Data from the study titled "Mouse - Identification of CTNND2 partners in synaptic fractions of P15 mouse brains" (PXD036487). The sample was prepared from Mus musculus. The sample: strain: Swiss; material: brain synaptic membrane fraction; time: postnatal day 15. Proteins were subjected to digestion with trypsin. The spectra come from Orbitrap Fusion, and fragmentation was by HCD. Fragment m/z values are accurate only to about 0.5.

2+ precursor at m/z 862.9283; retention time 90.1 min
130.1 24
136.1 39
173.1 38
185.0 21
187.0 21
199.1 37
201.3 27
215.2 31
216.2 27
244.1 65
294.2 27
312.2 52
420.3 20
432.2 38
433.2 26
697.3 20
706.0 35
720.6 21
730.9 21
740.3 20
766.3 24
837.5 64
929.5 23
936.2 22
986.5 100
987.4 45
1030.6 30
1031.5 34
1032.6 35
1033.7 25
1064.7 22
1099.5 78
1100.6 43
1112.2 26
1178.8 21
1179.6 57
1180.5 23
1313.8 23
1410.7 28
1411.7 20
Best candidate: GWAPTLIGYSMQGLCK
Match confidence: 99%
Not ruled out: none
Molecular formula: C78H121N19O21S2 | Calculated monoisotopic mass: 1723.8426 Da | Explained intensity: 42% | Cleavages seen: 8 of 15 | Neutral mass: 1723.842 Da | Residues whose order the peaks leave open: G1-W2, T5-L6, S10-Q12, G13-K16
Ion assignments: 130.1 [y1-NH3], 136.1 [imm. Y], 244.1 [b2], 420.3 [y4], 706.0 [y13²⁺], 766.3 [y7], 929.5 [y8], 986.5 [y9], 987.4 [y9 M+1], 1099.5 [y10], 1100.6 [y10 M+1], 1313.8 [y12], 1410.7 [y13], 1411.7 [y13 M+1]